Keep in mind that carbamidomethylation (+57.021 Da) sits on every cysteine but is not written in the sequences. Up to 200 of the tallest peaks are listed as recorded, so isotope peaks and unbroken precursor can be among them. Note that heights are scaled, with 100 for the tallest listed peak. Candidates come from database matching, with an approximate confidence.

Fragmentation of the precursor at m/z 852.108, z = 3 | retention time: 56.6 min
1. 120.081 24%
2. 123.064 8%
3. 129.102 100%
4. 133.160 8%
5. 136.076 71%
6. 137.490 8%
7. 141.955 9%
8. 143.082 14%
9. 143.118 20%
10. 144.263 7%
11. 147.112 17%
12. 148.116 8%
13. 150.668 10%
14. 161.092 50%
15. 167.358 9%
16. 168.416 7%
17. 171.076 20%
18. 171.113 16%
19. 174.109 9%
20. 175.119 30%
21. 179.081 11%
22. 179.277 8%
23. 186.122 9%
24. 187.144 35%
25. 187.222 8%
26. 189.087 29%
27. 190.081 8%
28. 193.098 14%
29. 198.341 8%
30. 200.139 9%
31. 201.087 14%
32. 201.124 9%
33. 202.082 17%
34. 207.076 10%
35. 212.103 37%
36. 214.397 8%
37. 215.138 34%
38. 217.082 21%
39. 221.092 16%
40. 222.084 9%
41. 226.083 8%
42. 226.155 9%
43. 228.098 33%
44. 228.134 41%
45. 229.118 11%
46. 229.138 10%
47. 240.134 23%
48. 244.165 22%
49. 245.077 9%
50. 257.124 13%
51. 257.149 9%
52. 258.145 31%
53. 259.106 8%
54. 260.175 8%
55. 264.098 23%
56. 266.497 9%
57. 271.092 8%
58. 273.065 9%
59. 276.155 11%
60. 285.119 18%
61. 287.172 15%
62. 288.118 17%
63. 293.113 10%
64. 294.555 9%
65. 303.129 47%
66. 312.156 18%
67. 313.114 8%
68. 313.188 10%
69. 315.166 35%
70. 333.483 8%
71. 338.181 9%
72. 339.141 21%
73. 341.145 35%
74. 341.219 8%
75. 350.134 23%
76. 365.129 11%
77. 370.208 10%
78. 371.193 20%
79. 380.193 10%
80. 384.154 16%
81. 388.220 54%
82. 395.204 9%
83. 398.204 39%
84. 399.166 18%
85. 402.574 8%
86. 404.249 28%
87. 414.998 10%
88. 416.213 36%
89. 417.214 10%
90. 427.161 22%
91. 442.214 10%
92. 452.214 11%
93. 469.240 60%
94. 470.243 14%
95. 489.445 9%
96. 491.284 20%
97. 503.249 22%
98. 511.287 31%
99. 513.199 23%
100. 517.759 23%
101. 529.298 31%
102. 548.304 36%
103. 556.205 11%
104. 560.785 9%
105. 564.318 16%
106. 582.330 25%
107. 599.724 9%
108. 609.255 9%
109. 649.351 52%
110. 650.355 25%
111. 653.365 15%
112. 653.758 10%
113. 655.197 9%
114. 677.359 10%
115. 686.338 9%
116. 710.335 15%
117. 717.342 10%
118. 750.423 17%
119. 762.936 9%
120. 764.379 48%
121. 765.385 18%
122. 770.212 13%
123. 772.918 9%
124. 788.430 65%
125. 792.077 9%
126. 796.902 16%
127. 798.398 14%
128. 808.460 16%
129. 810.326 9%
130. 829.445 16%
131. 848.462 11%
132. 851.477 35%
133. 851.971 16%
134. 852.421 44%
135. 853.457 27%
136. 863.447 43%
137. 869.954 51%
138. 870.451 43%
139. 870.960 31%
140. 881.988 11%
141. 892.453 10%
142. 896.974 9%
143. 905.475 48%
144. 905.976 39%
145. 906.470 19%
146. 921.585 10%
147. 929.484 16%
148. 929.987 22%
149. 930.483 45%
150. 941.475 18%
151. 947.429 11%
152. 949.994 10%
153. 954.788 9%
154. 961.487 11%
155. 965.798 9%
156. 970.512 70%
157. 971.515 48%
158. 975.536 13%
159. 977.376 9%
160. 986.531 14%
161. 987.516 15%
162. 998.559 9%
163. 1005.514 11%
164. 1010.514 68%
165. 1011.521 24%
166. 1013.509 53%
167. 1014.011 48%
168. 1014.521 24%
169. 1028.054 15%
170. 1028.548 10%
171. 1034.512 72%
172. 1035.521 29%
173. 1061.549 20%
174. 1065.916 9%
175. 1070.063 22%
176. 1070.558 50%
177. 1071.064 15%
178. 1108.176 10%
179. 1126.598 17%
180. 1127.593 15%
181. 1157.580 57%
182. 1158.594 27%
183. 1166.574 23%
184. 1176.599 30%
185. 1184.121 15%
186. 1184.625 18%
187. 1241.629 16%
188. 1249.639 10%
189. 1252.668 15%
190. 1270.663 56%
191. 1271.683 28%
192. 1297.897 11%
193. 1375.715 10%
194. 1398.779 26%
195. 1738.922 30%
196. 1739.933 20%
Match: TSGGLLSEAPNEKLFFVDTGSKEK
Probability: 99%
Modified residues: none | Molecular formula: C113H180N28O39 | Theoretical neutral mass: 2553.2962 Da | Cleavages seen: 18 of 23 | Species: Homo sapiens | Measured neutral mass: 2553.302 Da
Interpreted peaks: 147.112: y1 | 276.155: y2 | 404.249: y3 | 491.284: y4 | 548.304: y5 | 649.351: y6 | 764.379: y7 | 863.447: y8 | 1010.514: y9 | 1157.580: y10 | 1270.663: y11 | 1398.779: y12 | 1738.922: y15 | 869.954: y15(2+) | 905.475: y16(2+) | 1013.509: y18(2+) | 1070.063: y19(2+) | 1126.598: y20(2+) | 189.087: b2 | 303.129: b4 | 416.213: b5 | 529.298: b6 | 129.102: y1-H2O | 258.145: y2-H2O | 1252.668: y11-H2O | 961.487: y17-NH3(2+) | 1061.549: y19-NH3(2+) | 171.076: b2-H2O | 228.098: b3-H2O | 285.119: b4-H2O | 398.204: b5-H2O | 511.287: b6-H2O | 798.398: b9-H2O | 161.092: a2 | 388.220: a5 | 202.082: SGG internal | 228.134: GGL internal | 288.118: SEA internal | 315.166: SGGL internal | 341.145: PNE internal | 341.219: GGLL internal | 469.240: PNEK internal | 120.081: Imm-F | 229.138: GGL internal+i | 417.214: b5+i | 470.243: PNEK internal+i | 650.355: y6+i | 765.385: y7+i | 870.451: y15(2+)+i | 870.960: y15(2+)+2i | 905.976: y16(2+)+i | 906.470: y16(2+)+2i | 1011.521: y9+i | 1014.011: y18(2+)+i | 1014.521: y18(2+)+2i | 1070.558: y19(2+)+i | 1071.064: y19(2+)+2i | 1739.933: y15+i

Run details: The sample analysed here came from Homo sapiens. Conditions of this sample: clinical group: histologically normal; time: fetal; material: ovary; extract: basic reversed-phase peptide fractionation; method: basic reversed-phase fractionation, LTQ Orbitrap Elite; fraction: 19. Digestion enzyme: trypsin. Fragmented by HCD.